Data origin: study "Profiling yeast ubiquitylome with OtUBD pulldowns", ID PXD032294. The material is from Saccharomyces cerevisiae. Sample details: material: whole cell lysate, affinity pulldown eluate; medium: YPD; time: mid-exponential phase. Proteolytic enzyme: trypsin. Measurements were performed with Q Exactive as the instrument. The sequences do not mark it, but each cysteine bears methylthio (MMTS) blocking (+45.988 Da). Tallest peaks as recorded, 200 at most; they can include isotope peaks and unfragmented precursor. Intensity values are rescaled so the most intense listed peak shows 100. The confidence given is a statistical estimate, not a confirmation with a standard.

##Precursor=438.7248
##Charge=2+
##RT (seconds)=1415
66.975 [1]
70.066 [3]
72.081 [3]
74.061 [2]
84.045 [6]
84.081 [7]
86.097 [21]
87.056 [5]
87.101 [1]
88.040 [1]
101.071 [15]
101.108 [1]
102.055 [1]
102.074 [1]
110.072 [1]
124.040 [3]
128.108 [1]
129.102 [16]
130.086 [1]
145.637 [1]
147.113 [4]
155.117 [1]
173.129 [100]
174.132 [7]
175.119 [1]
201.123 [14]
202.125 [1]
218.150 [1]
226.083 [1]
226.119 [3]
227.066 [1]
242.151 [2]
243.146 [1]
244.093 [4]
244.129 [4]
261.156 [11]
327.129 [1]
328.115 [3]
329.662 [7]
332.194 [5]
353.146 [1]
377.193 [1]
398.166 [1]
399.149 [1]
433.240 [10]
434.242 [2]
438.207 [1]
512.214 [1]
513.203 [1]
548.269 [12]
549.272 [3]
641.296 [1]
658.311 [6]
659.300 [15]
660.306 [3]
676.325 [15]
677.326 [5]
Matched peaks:
74.061,imm. T
84.045,imm. Q-NH3
84.081,imm. K-NH3
86.097,imm. L/I
87.056,imm. N
87.101,imm. L/I 13C
88.040,imm. D
101.071,imm. Q
101.108,imm. K
102.074,imm. Q 13C
129.102,y1-H2O
130.086,y1-NH3
147.113,y1
173.129,a2
174.132,a2 13C
201.123,b2
202.125,b2 13C
242.151,internal LQ
243.146,y2-H2O
244.093,internal QD
244.129,y2-NH3
261.156,y2
329.662,y6-H2O++
332.194,y3
433.240,y4
434.242,y4 13C
548.269,y5
549.272,y5 13C
658.311,y6-H2O
659.300,y6-NH3
660.306,y6-NH3 13C
676.325,y6
677.326,y6 13C
Possible identities:
* SLQDTANK (confidence 99%)
Modified residues: none; Calculated mass: 875.4349 Da; Precursor error: +0.2 ppm; Bond coverage: 6 of 7; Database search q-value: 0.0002; Protein: Ubiquitin-binding protein CUE5 (CUE5, Q08412); Position in protein: 244-251